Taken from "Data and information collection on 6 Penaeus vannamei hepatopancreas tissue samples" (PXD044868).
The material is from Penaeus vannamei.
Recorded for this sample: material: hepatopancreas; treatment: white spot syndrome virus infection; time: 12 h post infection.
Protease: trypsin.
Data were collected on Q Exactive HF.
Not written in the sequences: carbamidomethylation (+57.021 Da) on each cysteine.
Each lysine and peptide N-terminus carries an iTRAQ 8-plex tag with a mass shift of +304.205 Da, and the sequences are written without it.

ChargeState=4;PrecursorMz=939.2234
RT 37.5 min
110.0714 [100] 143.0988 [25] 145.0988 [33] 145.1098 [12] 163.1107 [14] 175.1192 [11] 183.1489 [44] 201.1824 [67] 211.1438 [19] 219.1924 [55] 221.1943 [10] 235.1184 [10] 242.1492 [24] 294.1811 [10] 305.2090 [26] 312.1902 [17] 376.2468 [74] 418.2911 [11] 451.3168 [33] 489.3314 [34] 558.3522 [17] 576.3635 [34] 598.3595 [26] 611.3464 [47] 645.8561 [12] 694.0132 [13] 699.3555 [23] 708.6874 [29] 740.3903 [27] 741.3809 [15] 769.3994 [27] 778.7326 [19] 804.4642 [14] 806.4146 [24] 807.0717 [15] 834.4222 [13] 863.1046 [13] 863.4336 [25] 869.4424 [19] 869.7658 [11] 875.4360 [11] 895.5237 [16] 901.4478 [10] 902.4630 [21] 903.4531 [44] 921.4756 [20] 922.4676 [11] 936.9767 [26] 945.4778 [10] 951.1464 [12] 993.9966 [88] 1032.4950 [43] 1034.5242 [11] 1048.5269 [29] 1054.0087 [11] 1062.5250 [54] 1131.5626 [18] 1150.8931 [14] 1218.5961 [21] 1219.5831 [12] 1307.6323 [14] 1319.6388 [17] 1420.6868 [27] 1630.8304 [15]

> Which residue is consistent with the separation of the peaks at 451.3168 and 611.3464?
The residue mass of cysteine (C) with carbamidomethylation is 160.0306, which matches the gap of 160.0296.

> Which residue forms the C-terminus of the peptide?
K, lysine.

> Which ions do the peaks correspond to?
y1 +K: 451.3168
y2 +C: 611.3464
y3 +E: 740.3903
y4 +Y: 903.4531
y5 +E: 1032.4950
y6 +V: 1131.5626
y7 +S: 1218.5961
y8 +T: 1319.6388
y9 +T: 1420.6868
y11 +PI: 1630.8304
y18 2+: 1219.5831
b1 +A: 376.2468
b2 +L: 489.3314
b3 +S: 576.3635
b5 +PM: 804.4642
b13 2+: 901.4478
b14 2+ +A: 936.9767
b15 2+ +N: 993.9966
b16 2+ +H: 1062.5250
b16 3+: 708.6874
b18 3+ +PI: 778.7326
b23 3+: 951.1464
b25 3+ +YE: 1048.5269
y12-H2O 2+: 875.4360
b3-H2O: 558.3522
b16-NH3 2+: 1054.0087
int(PI-CO): 183.1489
int(PI): 211.1438
int(HP): 235.1184
int(PIT-H2O): 294.1811
int(PIT): 312.1902
immonium H: 110.0714

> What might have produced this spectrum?
1. ALSPMPVCRPECVANHPITTSVEYECK | 99%

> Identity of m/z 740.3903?
The peak at m/z 740.3903 belongs to y3, i.e. the last 3 residues (ECK), charge 1+.

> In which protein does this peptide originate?
Hemolymph clottable protein (C7M84_016268, A0A423SNE1), residues 1596 to 1622.